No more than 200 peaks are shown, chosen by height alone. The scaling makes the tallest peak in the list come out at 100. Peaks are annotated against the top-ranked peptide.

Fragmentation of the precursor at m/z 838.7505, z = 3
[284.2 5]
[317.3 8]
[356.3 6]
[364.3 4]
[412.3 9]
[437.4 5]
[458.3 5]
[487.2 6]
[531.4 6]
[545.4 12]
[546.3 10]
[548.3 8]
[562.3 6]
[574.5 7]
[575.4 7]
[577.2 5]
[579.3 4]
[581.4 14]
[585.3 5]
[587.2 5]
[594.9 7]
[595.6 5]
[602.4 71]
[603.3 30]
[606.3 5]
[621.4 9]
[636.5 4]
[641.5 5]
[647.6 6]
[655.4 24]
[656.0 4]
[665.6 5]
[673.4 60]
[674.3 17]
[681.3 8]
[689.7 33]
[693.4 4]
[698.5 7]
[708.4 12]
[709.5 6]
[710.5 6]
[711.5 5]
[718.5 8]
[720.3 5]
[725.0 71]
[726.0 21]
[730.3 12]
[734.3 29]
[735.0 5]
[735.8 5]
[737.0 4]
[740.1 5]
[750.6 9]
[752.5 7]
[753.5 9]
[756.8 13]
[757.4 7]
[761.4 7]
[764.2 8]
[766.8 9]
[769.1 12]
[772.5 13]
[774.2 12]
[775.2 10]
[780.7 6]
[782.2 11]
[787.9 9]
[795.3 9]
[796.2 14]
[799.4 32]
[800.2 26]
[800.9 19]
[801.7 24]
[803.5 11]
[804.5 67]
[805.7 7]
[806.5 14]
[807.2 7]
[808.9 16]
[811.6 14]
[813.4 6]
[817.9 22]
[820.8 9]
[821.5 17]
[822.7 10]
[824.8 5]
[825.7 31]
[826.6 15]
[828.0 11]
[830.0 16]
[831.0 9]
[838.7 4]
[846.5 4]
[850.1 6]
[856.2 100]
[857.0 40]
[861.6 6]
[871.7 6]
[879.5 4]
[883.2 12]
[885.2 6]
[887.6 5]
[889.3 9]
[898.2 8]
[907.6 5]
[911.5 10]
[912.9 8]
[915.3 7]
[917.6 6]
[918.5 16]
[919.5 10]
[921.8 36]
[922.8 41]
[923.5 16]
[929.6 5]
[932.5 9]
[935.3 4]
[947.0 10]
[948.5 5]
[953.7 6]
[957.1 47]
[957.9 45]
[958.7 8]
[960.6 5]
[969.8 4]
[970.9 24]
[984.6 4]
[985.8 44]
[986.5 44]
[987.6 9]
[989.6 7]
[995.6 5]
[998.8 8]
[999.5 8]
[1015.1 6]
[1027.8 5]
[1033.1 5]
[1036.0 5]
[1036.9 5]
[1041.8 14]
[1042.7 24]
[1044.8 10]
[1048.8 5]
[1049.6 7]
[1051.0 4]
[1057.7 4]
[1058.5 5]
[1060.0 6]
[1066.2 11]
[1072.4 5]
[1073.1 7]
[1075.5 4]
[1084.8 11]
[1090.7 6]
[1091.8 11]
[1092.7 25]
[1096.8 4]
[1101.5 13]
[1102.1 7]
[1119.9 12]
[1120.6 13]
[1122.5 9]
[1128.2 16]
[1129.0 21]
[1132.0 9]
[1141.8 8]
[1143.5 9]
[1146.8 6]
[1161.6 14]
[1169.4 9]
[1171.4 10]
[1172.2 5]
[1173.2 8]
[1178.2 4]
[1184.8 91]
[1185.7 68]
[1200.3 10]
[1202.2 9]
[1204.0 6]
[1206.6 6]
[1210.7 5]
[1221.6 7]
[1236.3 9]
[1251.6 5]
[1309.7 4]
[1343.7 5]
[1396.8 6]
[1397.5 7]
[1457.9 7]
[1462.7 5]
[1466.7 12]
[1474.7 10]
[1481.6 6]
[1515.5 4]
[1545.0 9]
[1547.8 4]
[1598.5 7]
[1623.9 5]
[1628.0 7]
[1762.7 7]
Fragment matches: y3 +GIK (317.3), y5 +LD (545.4), y6 +G (602.4), y7 +A (673.4), y8 +M (804.5), y9 +L (917.6), y12 +SAM (1206.6), y20^2 (1042.7), b11 (1161.6), b14 +FSA (1466.7), b15^2 +M (799.4), b16^2 +L (856.2), b17^2 +M (921.8), b19^2 +AG (985.8), b22^2 +LDG (1128.2), b23^2 +I (1184.8), b13-H2O^2 (689.7), b14-H2O^2 (725.0), y7 13C (674.3), y8 13C (805.7)
Peptide: FPDATANPYLAFSAMLMAGLDGIK
Chance of being right: 0.90
Modifications: none
Molecular formula: C115H176N26O33S2

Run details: Organisms in this study: Bathymodiolus thermophilus and Bathymodiolus azoricus. Enzyme: trypsin. Fragment tolerance: 0.5 m/z.